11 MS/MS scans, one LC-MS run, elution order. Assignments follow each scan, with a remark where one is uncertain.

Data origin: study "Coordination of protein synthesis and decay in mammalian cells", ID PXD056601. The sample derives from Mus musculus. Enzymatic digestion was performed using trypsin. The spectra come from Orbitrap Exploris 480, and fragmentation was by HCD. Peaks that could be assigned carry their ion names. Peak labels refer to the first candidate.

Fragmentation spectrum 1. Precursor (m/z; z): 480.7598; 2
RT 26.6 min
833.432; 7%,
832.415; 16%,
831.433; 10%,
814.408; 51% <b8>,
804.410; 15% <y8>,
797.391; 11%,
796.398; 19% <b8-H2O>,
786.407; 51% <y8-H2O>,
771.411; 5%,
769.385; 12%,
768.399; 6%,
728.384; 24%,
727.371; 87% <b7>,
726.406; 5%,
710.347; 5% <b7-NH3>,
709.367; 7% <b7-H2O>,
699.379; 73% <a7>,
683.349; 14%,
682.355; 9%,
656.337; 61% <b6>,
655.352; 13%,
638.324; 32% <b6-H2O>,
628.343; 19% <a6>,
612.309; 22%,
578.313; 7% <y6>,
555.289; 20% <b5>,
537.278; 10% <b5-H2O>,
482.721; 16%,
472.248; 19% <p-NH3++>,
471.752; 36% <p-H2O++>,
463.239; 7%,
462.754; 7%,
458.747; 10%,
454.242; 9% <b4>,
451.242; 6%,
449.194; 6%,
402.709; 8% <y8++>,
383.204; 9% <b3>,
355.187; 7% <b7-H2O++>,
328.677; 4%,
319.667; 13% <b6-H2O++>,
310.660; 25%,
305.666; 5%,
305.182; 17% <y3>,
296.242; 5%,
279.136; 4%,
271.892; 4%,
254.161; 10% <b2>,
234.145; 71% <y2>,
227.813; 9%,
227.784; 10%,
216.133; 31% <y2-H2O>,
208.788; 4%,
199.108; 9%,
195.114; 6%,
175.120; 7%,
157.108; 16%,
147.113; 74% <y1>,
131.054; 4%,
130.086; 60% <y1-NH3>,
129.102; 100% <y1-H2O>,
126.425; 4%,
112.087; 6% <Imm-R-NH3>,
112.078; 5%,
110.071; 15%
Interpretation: RPEATTASK, confident
PTMs: none; Precursor mass error: +1.5 ppm; Matched intensity: 73%; Residues the ladder does not order: none

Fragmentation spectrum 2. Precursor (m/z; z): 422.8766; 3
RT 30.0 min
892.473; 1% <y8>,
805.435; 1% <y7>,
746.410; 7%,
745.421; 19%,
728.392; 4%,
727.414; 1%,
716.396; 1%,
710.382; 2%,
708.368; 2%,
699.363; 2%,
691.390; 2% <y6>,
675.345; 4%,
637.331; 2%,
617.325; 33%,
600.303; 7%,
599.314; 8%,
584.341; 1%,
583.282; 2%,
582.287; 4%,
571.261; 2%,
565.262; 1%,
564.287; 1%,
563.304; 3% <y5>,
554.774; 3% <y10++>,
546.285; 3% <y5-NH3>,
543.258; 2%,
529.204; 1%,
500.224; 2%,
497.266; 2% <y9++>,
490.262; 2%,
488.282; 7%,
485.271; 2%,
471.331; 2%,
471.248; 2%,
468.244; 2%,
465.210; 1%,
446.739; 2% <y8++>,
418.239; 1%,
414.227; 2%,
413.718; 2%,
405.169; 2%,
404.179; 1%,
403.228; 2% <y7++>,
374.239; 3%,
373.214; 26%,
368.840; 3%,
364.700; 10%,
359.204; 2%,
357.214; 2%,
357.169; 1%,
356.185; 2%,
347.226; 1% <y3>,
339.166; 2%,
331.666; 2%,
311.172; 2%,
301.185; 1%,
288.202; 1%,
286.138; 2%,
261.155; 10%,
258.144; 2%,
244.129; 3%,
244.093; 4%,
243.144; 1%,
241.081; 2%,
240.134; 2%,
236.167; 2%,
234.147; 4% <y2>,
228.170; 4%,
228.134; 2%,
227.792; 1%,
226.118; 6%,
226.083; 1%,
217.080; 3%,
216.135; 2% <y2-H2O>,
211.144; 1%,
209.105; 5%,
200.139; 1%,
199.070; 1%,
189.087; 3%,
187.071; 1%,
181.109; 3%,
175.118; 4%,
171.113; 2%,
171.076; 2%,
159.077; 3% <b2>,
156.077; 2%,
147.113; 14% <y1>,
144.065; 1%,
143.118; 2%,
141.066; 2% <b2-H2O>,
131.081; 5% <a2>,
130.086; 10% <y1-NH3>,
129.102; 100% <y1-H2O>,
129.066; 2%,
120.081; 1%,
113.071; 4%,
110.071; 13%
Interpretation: GTDTSNKSEISK, fairly confident
PTMs: none; Precursor mass error: -1.5 ppm; Matched intensity: 36%; Residues the ladder does not order: G1-T2, S8-E9
Probable second peptide in the scan: VKENLNK [z=2] - 228.170 is b2 | 261.155 is y2 | 357.214 is b3 | 374.239 is y3 | 488.282 is y4 | 584.341 is b5 | 617.325 is y5 | 745.421 is y6

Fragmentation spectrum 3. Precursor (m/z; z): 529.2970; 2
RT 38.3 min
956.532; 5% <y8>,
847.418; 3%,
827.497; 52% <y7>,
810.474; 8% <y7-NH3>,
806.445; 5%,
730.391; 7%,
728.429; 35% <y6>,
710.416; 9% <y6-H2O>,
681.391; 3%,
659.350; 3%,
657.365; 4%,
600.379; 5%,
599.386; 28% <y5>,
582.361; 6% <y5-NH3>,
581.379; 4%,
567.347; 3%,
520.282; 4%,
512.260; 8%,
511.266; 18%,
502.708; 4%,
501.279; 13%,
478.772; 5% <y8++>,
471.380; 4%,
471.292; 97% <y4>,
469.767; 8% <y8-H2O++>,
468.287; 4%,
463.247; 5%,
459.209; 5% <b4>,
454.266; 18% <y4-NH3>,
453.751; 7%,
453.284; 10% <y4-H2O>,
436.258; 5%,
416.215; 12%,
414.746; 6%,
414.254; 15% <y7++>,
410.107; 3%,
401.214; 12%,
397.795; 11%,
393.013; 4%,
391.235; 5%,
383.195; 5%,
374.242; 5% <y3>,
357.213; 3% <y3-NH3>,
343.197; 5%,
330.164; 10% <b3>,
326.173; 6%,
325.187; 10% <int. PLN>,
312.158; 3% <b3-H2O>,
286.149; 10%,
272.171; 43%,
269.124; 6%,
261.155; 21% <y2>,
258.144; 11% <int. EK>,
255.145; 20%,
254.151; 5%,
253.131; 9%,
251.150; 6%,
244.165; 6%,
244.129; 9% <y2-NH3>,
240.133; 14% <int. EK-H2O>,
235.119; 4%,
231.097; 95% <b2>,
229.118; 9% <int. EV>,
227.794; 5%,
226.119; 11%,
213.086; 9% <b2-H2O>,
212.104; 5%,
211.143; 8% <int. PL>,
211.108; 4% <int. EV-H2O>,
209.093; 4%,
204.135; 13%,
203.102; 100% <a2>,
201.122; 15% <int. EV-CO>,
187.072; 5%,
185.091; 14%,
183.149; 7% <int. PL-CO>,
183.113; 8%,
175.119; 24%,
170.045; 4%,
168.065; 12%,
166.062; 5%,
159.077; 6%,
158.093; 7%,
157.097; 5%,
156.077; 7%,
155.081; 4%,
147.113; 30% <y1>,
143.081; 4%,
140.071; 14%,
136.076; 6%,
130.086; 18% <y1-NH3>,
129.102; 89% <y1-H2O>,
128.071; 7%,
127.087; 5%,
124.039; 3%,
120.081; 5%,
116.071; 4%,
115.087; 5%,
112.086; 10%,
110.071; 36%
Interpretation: TEVEKPLNK, confident
PTMs: none; Precursor mass error: -2.0 ppm; Matched intensity: 59%; Residues the ladder does not order: none

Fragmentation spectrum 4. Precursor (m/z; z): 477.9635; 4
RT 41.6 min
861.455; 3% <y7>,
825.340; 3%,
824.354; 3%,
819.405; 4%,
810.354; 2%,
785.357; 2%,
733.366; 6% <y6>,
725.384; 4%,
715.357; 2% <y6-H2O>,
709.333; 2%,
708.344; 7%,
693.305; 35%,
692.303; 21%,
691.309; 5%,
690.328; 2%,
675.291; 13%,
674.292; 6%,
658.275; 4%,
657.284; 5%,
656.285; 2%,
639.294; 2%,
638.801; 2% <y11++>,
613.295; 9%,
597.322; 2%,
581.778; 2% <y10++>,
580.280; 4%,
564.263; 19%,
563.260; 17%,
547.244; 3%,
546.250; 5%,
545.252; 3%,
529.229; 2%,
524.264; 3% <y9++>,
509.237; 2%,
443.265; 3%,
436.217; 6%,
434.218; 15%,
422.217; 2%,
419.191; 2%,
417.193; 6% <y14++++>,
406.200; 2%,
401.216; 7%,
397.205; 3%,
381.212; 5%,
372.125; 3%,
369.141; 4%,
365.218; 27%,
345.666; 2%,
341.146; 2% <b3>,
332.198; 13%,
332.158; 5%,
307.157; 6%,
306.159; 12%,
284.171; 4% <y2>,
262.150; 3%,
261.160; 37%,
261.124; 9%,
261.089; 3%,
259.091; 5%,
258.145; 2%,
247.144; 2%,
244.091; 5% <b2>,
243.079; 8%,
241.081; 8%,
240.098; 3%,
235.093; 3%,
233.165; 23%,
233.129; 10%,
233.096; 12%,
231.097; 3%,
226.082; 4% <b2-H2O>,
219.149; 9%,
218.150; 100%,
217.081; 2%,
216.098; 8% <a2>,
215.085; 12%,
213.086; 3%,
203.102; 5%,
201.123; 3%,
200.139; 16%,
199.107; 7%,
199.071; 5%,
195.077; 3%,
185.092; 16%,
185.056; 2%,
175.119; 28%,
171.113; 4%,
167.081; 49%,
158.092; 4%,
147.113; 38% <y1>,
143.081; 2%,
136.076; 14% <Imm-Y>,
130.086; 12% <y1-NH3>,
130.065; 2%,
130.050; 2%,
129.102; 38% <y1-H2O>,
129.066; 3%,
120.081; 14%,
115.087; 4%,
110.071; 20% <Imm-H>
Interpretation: NEPYENDGEKGQYTHK, fairly confident
PTMs: none; Precursor mass error: -1.9 ppm; Matched intensity: 19%; Residues the ladder does not order: N1-E2, Y4-E5, G8-E9, G11-T14

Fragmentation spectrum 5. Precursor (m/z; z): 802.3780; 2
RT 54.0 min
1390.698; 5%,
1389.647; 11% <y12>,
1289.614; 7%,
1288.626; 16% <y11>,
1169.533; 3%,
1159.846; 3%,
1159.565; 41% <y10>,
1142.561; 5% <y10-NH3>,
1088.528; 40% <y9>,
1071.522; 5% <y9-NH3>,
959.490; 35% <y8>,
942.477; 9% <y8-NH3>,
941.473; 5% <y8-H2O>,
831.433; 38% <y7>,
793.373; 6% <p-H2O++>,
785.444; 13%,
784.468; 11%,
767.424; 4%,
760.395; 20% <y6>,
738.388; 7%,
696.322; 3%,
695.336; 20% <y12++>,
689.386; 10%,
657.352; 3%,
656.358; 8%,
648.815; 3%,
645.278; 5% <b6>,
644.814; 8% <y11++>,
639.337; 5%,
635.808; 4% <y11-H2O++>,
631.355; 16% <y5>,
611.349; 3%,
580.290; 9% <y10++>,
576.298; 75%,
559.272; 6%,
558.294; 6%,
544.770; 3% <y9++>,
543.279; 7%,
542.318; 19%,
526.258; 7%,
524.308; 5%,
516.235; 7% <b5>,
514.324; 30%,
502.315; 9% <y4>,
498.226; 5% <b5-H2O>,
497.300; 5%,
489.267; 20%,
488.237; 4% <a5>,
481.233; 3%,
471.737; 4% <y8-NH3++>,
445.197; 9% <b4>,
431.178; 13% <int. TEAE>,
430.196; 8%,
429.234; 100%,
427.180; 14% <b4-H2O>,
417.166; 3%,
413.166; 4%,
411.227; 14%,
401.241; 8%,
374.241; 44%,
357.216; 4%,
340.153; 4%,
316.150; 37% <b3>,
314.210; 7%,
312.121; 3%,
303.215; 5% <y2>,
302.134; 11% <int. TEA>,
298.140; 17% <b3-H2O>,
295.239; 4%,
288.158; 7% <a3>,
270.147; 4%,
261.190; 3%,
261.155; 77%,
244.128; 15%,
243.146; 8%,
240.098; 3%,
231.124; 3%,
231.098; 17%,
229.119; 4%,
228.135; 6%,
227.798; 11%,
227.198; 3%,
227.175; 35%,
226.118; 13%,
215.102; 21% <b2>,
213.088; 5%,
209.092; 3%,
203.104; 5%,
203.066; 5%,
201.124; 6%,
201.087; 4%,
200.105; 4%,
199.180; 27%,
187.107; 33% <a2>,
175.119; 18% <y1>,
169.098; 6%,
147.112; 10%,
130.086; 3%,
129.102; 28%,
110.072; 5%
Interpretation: DVTEAEQAEEQAKR, confident
PTMs: none; Precursor mass error: -4.4 ppm; Matched intensity: 40%; Residues the ladder does not order: D1-V2, Q11-A12

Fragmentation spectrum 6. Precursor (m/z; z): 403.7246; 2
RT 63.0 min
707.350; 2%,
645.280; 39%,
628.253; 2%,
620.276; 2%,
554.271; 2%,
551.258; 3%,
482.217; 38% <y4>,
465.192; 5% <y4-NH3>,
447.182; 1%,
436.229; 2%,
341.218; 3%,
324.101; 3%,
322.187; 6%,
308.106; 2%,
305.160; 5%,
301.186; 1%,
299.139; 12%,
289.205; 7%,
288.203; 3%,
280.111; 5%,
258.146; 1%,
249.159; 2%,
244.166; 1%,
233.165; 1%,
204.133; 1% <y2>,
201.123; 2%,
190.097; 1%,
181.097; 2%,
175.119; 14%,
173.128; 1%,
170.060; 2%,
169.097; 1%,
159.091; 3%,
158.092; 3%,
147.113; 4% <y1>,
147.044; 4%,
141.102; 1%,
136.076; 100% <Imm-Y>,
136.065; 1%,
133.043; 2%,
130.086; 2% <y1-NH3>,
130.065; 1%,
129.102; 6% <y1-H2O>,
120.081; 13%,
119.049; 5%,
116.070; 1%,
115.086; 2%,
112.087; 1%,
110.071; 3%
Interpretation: KPVYDGK, leaning

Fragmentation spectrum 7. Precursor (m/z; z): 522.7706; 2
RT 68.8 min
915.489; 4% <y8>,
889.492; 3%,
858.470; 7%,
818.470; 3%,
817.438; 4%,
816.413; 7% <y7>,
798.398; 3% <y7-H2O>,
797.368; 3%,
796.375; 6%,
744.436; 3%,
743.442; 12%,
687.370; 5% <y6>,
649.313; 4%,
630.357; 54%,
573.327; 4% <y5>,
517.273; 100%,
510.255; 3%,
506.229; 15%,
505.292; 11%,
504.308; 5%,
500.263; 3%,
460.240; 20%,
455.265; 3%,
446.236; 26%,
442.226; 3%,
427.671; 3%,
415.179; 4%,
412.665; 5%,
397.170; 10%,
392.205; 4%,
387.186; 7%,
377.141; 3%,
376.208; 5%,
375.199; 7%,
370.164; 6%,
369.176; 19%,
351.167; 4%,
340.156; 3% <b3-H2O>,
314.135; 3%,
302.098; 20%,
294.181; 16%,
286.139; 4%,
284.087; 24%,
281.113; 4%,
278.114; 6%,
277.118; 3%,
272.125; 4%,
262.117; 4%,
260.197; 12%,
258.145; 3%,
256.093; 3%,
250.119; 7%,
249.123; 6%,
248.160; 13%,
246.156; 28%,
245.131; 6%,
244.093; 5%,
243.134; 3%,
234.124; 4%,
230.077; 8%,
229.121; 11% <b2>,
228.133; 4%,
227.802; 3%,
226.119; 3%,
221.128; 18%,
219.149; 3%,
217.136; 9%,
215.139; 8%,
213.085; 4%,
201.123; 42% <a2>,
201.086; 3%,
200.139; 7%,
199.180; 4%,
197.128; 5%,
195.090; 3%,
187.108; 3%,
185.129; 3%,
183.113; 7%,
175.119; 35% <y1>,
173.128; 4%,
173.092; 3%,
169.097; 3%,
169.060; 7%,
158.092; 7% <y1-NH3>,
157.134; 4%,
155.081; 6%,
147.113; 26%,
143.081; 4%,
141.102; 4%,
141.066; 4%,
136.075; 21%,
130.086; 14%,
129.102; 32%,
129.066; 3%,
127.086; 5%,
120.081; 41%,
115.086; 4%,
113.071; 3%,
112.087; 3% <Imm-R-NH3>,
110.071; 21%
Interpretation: EVENVDALR, fairly confident
PTMs: none; Precursor mass error: +1.8 ppm; Matched intensity: 13%; Residues the ladder does not order: V5-L8

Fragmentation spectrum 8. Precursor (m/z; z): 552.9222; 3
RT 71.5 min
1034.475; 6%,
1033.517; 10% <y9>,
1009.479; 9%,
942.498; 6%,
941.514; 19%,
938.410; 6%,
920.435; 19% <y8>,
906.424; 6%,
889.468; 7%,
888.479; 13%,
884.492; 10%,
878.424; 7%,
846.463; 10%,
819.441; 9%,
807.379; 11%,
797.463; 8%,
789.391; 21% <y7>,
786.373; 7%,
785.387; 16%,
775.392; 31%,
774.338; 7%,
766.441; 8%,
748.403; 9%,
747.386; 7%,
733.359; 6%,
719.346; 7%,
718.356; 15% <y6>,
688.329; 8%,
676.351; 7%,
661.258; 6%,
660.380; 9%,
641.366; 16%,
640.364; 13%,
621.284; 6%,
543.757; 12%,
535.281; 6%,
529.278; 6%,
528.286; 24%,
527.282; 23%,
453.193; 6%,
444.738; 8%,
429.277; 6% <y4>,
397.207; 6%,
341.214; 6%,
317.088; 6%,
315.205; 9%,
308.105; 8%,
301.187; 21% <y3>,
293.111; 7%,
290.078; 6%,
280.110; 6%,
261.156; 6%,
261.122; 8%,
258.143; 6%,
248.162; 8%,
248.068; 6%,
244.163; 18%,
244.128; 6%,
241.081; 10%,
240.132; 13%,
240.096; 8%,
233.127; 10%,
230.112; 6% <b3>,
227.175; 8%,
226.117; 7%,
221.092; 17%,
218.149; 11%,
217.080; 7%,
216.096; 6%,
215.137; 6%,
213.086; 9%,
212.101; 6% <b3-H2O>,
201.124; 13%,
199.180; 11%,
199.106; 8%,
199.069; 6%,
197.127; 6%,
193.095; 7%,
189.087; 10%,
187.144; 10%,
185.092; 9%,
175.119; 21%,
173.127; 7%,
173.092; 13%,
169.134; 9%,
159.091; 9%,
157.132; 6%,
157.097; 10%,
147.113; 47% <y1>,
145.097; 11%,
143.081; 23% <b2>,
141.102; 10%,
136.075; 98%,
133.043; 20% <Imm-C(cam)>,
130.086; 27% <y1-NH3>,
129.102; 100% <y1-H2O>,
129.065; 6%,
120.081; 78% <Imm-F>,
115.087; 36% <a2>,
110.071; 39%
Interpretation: AASSC[+57.0215]FLMAC[+57.0215]EKPGK, confident
PTMs: carbamidomethylation on C5 and carbamidomethylation on C10; Precursor mass error: -1.3 ppm; Matched intensity: 32%; Residues the ladder does not order: S4-F6, C10-E11, P13-G14

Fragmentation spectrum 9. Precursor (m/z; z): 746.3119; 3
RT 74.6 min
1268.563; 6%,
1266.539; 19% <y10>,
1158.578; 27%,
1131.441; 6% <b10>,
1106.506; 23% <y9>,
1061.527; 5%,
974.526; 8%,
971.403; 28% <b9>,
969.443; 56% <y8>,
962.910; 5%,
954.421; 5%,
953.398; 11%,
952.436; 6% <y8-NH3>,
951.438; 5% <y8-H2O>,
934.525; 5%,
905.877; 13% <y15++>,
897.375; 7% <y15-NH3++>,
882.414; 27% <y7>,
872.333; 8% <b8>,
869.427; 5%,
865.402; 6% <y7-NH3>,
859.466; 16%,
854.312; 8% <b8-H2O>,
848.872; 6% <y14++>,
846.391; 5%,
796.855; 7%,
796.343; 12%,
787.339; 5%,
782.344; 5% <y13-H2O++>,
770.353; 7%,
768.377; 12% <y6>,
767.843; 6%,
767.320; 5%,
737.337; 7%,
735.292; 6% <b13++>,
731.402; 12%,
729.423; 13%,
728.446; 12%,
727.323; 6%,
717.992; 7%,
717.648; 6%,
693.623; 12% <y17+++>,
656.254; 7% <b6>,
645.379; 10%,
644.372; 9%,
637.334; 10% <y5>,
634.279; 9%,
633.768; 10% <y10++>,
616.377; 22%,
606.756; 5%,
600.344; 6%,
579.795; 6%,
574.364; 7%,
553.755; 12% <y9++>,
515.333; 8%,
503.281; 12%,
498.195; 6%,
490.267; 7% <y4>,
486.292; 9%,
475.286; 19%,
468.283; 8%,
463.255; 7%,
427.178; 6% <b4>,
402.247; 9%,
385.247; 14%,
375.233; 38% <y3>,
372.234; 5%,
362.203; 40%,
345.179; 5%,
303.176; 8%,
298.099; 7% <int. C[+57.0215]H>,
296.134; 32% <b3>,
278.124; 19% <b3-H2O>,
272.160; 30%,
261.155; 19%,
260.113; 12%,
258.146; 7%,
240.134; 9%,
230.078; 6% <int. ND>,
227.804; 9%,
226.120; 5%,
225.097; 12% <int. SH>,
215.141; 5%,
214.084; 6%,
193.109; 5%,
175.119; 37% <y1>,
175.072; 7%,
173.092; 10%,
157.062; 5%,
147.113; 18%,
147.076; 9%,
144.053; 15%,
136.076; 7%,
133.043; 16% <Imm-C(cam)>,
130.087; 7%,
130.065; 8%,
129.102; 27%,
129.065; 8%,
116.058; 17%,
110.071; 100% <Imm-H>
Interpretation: ASHMNDESVC[+57.0215]HSNMFDSIR, confident
PTMs: carbamidomethylation on C10; Precursor mass error: +1.9 ppm; Matched intensity: 46%; Residues the ladder does not order: A1-S2, E7-S8, S17-I18

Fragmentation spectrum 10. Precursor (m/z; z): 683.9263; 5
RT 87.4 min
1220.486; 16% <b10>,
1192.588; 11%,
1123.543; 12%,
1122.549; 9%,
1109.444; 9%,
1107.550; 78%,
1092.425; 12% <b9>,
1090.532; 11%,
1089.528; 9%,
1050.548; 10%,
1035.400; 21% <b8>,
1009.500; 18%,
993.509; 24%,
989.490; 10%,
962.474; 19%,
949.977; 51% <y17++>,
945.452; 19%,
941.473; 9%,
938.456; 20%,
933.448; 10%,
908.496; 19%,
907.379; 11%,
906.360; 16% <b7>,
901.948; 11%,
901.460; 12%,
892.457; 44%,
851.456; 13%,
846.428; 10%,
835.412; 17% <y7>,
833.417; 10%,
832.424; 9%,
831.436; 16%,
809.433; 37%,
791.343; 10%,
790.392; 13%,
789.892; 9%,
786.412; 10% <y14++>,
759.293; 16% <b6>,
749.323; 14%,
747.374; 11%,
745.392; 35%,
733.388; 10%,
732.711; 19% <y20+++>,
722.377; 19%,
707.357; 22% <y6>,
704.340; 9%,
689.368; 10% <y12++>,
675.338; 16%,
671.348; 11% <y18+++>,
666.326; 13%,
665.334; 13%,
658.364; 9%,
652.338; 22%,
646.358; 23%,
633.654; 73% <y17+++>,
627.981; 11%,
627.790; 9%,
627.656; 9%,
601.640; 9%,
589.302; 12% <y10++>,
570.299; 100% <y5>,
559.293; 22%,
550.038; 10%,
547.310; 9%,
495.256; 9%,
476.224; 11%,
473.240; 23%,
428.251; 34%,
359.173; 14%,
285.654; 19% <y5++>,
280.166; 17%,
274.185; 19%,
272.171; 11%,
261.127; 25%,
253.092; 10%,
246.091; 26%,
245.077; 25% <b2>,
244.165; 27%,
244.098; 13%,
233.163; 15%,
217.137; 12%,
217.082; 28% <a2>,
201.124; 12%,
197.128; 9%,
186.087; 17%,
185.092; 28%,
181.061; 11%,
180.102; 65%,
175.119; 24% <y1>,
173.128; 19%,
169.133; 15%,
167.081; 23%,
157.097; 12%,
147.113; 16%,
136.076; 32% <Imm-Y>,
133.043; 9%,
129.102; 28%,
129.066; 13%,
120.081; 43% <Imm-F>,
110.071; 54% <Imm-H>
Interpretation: DEYVHDFEGQPSLPTEGHSIQTIQHPPSNR, confident
PTMs: none; Precursor mass error: +2.5 ppm; Matched intensity: 32%; Residues the ladder does not order: D1-E2, Y3-D6, P11-S12, P14-E16, G17-H18, S19-I20, Q21-I23, P26-N29
Probable second peptide in the scan: IM[+15.9949]NTFSVMPSPK [z=2] - 147.113 is y1 | 244.165 is y2 | 261.127 is b2 | 428.251 is y4 | 559.293 is y5 | 745.392 is y7 | 892.457 is y8 | 993.509 is y9 | 1107.550 is y10

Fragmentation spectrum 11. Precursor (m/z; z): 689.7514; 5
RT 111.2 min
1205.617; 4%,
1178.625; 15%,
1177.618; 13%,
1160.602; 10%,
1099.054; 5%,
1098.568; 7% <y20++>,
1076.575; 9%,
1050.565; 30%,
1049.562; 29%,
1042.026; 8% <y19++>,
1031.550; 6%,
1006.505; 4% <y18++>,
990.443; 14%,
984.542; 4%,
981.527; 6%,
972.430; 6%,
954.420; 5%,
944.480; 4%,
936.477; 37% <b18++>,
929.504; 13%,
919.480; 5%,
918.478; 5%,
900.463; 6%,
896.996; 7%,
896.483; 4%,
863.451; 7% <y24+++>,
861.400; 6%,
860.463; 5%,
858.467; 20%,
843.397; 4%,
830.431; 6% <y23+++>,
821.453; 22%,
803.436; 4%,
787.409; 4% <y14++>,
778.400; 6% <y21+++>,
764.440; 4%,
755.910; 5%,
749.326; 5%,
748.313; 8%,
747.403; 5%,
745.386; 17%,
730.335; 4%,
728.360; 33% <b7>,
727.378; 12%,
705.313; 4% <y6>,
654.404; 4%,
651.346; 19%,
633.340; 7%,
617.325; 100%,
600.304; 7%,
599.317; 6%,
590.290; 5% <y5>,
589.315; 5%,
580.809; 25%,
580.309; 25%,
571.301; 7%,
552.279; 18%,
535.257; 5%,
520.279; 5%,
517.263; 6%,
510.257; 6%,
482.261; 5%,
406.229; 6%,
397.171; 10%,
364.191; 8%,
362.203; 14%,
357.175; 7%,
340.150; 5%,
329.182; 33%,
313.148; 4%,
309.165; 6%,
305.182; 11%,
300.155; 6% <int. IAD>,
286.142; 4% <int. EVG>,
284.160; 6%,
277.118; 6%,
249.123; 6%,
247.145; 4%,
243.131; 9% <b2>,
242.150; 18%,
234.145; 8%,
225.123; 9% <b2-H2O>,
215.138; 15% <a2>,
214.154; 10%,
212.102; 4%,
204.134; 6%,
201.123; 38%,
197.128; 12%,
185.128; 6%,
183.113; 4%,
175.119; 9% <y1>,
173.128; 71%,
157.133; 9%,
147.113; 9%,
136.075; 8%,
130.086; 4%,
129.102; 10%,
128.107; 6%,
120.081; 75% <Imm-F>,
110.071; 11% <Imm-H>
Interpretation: ELSNGNLEVGVHIADVSHFIRPGNALDQESAR, fairly confident
PTMs: none; Precursor mass error: +0.7 ppm; Matched intensity: 22%; Residues the ladder does not order: E1-L2, S3-L7, G10-V11, D15-H18, F19-L26, Q28-A31
Probable second peptide in the scan: VTTMDAELEFAIQPNTTGK [z=3] - 147.113 is y1 | 201.123 is b2 | 204.134 is y2 | 305.182 is y3 | 406.229 is y4 | 617.325 is y6 | 745.386 is y7 | 858.467 is y8 | 861.400 is b8 | 929.504 is y9 | 990.443 is b9 | 1076.575 is y10 | 1205.617 is y11